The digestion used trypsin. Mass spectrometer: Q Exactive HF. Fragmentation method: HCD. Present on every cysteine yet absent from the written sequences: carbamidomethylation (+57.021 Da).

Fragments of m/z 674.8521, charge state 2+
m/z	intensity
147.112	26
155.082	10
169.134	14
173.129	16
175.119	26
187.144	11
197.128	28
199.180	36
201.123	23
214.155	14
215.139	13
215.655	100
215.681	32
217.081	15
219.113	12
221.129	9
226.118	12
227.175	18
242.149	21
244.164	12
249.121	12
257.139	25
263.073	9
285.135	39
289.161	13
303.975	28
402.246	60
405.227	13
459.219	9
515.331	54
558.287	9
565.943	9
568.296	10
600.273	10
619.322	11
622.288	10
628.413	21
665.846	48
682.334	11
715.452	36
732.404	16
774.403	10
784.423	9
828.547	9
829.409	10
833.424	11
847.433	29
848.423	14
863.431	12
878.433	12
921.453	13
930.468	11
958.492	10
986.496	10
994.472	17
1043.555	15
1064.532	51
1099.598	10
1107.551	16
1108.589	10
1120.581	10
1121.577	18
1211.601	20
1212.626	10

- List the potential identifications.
  1. QLLM[Oxidation]DLDVVMR: almost certain, 99%

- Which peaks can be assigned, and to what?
  175.119 y_1, 405.227 y_3, 619.322 y_5, 732.404 y_6, 847.433 y_7, 994.472 y_8, 1107.551 y_9, 242.149 b_2, 930.468 y_8-CH4SO, 1043.555 y_9-CH4SO, 600.273 b_5-NH3, 214.155 a_2, 665.846 parent-H2O^2

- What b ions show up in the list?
  b2.